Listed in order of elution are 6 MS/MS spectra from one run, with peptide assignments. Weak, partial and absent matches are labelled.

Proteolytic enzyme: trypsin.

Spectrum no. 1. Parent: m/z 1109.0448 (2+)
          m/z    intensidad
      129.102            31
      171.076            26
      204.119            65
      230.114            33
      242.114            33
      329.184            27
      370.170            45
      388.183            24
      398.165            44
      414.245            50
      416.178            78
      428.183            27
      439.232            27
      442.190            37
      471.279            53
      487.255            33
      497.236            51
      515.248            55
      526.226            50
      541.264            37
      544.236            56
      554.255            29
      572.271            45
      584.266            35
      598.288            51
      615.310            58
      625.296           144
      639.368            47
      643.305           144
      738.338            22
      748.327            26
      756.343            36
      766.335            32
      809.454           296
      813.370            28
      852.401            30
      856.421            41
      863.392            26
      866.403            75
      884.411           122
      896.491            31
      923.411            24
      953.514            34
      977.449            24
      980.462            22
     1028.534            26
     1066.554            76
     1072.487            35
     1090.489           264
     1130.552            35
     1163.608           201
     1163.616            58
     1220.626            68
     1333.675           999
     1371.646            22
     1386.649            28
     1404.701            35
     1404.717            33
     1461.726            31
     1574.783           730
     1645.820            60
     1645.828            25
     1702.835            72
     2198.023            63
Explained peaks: y9 = 809.45; y10 = 896.49; y11 = 953.51; y12 = 1066.55; y13 = 1163.61; y14 = 1220.63; y15 = 1333.68; y16 = 1404.72; y17 = 1461.73; y18 = 1574.78; y19 = 1645.82; y20 = 1702.84; b5 = 416.18; b6 = 515.25; b7 = 572.27; b8 = 643.31; b9 = 756.34; b10 = 813.37; b11 = 884.41; y1-H2O = 129.10; b5-H2O = 398.17; b6-H2O = 497.24; b7-H2O = 554.26; b8-H2O = 625.30; b9-H2O = 738.34; b11-H2O = 866.40; a5 = 388.18; a6 = 487.26; a8 = 615.31; a11 = 856.42; P[Oxidation]G internal = 171.08; TGA internal = 230.11; GAP[Oxidation] internal = 242.11; TGAV internal = 329.18
Rank 1: GETGAVGAP[Oxidation]GAP[Oxidation]GPP[Oxidation]GSP[Oxidation]GPAGPIGK (65%); else none of these (35%)
Precursor neutral mass: 2216.075 Da

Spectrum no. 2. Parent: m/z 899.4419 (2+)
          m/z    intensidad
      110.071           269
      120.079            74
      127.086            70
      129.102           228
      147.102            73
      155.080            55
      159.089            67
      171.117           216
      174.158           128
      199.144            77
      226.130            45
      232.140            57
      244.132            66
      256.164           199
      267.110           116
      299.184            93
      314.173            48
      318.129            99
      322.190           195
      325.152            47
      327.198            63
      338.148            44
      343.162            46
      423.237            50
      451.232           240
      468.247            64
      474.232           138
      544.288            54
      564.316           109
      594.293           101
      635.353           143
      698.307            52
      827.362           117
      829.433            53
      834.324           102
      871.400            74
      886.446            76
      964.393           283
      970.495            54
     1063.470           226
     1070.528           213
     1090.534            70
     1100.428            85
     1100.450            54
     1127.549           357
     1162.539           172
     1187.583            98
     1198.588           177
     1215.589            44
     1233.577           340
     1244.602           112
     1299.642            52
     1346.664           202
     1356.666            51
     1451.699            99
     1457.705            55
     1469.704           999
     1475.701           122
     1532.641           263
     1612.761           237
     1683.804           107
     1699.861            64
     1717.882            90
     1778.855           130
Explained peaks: y4 = 468.25; y6 = 698.31; y9 = 1063.47; y10 = 1162.54; y11 = 1233.58; y12 = 1346.66; y13 = 1475.70; y14 = 1612.76; y15 = 1683.80; b3 = 322.19; b4 = 451.23; b5 = 564.32; b6 = 635.35; y1-H2O = 129.10; y13-H2O = 1457.71; a4 = 423.24; EIA internal = 314.17; AHE internal = 338.15; Imm-H = 110.07; Imm-F = 120.08
Rank 1: IAHEIAVVHEDDSSFK as its M+1 isotope (99%)
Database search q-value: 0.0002
Precursor neutral mass: 1796.869 Da (M+1 peak)

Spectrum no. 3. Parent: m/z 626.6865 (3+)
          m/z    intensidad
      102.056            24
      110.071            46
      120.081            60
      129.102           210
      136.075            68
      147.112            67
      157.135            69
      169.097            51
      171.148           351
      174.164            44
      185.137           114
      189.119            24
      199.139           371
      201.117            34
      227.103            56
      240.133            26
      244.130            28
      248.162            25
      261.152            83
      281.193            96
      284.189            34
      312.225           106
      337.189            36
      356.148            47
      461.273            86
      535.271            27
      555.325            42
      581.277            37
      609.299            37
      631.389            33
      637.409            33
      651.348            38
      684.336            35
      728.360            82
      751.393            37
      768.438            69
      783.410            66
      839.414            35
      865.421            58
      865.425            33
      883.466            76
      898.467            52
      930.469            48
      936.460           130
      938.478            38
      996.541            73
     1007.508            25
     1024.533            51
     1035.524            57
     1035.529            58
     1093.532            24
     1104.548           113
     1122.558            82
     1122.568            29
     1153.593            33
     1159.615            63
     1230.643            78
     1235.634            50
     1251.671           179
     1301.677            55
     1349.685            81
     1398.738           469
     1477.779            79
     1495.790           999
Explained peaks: y1 = 147.11; y2 = 261.15; y4 = 461.27; y6 = 631.39; y7 = 768.44; y8 = 883.47; y9 = 996.54; y10 = 1159.62; y11 = 1230.64; y12 = 1301.68; y12++ = 651.35; y13 = 1398.74; y14 = 1495.79; b3 = 312.23; y1-H2O = 129.10; y2-NH3 = 244.13; y14-H2O = 1477.78; a2 = 171.15; AP internal = 169.10; PAA internal = 240.13; APPA internal = 337.19; Imm-H = 110.07; Imm-Y = 136.08
Rank 1: VVIAPPAAYLDHAVSLNK (99%)
Precursor mass error: -1.8 ppm
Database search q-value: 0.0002
Precursor neutral mass: 1877.038 Da

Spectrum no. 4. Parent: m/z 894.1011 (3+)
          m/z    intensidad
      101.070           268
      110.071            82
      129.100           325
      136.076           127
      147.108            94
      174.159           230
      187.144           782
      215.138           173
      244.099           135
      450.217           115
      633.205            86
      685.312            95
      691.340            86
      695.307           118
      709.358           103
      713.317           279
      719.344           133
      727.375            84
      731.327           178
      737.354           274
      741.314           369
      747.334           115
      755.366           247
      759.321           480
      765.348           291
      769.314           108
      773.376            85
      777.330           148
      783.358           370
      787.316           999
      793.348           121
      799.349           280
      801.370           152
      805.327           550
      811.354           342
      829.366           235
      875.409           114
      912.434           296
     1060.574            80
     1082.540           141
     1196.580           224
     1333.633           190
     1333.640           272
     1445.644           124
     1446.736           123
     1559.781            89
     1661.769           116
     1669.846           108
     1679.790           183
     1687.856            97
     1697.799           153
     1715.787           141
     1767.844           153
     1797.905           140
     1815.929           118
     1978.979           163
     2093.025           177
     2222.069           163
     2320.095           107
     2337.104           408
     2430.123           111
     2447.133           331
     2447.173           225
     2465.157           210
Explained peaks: y4 = 450.22; y7 = 799.35; y8 = 912.43; y10 = 1082.54; y11 = 1196.58; y12 = 1333.64; y13 = 1446.74; y14 = 1559.78; y15 = 1687.86; y16 = 1815.93; y17 = 1978.98; y18 = 2093.03; y19 = 2222.07; y20 = 2337.10; y21 = 2465.16; b2 = 215.14; b15 = 1767.84; y15-H2O = 1669.85; y16-H2O = 1797.91; y20-NH3 = 2320.10; y21-H2O = 2447.13; a2 = 187.14; Imm-Q = 101.07; Imm-H = 110.07; Imm-Y = 136.08
Rank 1: TLQDENYQQLLHNGILGYETSDK as its M+1 isotope (98%)
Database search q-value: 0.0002
Precursor neutral mass: 2679.281 Da (M+1 peak)

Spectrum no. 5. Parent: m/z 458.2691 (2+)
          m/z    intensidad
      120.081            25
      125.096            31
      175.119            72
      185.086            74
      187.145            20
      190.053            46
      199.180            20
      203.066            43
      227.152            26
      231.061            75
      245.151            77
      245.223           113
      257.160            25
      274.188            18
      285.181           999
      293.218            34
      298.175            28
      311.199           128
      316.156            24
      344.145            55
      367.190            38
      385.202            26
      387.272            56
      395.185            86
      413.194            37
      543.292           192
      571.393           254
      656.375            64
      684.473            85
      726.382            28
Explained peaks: y1 = 175.12; y2 = 274.19; y3 = 387.27; y5 = 571.39; y6 = 684.47; b2 = 231.06; b3 = 344.15; y2-NH3 = 257.16; a2 = 203.07
Rank 1: DDLLALVR as its M+1 isotope (99%)
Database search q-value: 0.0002
Precursor neutral mass: 914.524 Da (M+1 peak)

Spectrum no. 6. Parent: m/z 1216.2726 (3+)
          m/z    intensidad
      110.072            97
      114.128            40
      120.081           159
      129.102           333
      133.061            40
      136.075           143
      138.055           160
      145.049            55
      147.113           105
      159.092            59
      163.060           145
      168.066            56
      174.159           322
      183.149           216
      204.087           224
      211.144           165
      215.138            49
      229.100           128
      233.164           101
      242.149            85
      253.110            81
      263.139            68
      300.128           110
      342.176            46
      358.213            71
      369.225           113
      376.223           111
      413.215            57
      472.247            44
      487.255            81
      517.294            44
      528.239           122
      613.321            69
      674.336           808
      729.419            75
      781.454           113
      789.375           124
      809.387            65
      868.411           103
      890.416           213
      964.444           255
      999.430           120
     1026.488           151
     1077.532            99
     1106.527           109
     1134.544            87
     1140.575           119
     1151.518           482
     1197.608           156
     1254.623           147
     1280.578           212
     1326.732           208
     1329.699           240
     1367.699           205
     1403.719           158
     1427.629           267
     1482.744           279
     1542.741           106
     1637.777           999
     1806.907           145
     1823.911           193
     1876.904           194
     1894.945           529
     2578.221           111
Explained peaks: y1 = 147.11; y6 = 674.34; y7 = 789.38; y8 = 890.42; y11 = 1151.52; y12 = 1280.58; y13 = 1427.63; y15 = 1637.78; b10 = 1140.58; b11 = 1254.62; b12 = 1367.70; b13 = 1482.74; b16 = 1823.91; b17 = 1894.95; y1-H2O = 129.10; y4-H2O = 472.25; b16-NH3 = 1806.91; b17-H2O = 1876.90; a2 = 233.16; LP-CO internal = 183.15; LP internal = 211.14; MP internal = 229.10; NNA internal = 300.13; INN internal = 342.18; PIF internal = 358.21; INNA internal = 413.22; PIFE internal = 487.26; Imm-H = 110.07; Imm-F = 120.08
Rank 1: IFSSMPHLINNIDINNALPIFEGGFTDPSDEVK as its M+2 isotope (90%)
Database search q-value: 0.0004
Precursor neutral mass: 3645.796 Da (M+2 peak)